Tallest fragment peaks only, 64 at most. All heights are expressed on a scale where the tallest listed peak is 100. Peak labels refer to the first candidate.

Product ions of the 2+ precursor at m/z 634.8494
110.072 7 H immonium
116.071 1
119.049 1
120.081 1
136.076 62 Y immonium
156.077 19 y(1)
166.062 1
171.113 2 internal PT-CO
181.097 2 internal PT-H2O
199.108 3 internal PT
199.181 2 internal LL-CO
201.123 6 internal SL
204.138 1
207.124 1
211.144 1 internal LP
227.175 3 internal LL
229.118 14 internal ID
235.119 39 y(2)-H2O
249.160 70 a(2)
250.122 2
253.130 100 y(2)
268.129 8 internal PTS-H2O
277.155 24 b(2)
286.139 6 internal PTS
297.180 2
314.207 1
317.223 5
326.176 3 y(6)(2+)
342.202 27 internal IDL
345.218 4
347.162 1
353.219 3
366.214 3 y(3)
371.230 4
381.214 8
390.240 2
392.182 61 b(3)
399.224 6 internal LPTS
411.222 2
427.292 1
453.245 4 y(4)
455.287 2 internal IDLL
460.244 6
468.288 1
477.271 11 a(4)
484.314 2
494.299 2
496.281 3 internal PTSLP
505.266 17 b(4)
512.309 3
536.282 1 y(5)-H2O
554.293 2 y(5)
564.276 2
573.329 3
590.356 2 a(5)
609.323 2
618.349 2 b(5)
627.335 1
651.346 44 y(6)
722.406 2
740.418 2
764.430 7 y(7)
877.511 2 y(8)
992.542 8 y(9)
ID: YIDLLPTSLPH
Conf.: possible
Next best: YIDLIPTSLPH [possible]
Leucine and isoleucine cannot be told apart here.

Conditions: The sample was prepared from Homo sapiens. Sample details: method: Q Exactive, LC-MS/MS. The experiment used HCD for fragmentation.